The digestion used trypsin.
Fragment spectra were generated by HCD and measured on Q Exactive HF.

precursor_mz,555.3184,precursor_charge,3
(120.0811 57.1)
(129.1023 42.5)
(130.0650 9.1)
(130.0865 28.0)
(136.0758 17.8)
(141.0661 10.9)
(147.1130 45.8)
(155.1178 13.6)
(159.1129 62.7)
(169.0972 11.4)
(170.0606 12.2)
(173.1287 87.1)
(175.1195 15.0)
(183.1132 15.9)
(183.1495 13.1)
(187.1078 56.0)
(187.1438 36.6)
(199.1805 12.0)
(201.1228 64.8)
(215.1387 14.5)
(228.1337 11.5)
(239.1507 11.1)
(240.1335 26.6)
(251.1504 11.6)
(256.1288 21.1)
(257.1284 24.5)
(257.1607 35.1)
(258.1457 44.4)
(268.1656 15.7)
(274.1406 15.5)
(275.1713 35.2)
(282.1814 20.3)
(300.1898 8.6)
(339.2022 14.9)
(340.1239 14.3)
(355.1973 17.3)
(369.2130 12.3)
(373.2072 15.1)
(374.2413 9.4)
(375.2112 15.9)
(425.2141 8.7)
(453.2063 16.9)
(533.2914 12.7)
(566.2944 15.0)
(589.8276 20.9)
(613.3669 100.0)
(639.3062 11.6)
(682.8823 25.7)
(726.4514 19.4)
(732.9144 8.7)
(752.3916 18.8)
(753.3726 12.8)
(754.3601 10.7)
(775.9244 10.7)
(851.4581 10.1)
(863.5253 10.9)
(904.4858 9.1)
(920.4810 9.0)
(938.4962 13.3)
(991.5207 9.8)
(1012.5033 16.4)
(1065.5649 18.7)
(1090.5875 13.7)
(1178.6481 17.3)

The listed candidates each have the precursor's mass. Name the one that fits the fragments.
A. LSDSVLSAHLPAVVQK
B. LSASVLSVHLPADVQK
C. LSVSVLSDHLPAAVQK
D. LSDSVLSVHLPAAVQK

Answer: C

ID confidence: secure
Interpreted peaks:
| m/z | ion |
|---|---|
| 129.1023 | y1-H2O+ |
| 130.0865 | y1-NH3+ |
| 147.1130 | y1+ |
| 159.1129 | int SV-CO |
| 169.0972 | int PA |
| 173.1287 | a2+ |
| 183.1132 | b2-H2O+ |
| 187.1078 | int SV |
| 201.1228 | b2+ |
| 228.1337 | int VQ |
| 240.1335 | int PAA |
| 251.1504 | int HL |
| 256.1288 | int SVS-H2O |
| 257.1607 | y2-H2O+ |
| 258.1457 | y2-NH3+ |
| 274.1406 | int SVS |
| 275.1713 | y2+ |
| 282.1814 | b3-H2O+ |
| 300.1898 | b3+ |
| 339.2022 | int PAAV |
| 340.1239 | int SDH |
| 369.2130 | b4-H2O+ |
| 373.2072 | int SVSV |
| 374.2413 | y3+ |
| 453.2063 | int LSDH |
| 533.2914 | y10++ |
| 589.8276 | y11++ |
| 613.3669 | y6+ |
| 682.8823 | y13++ |
| 726.4514 | y7+ |
| 775.9244 | y15++ |
| 863.5253 | y8+ |
| 920.4810 | b9-H2O+ |
| 938.4962 | b9+ |
| 1065.5649 | y10+ |
| 1178.6481 | y11+ |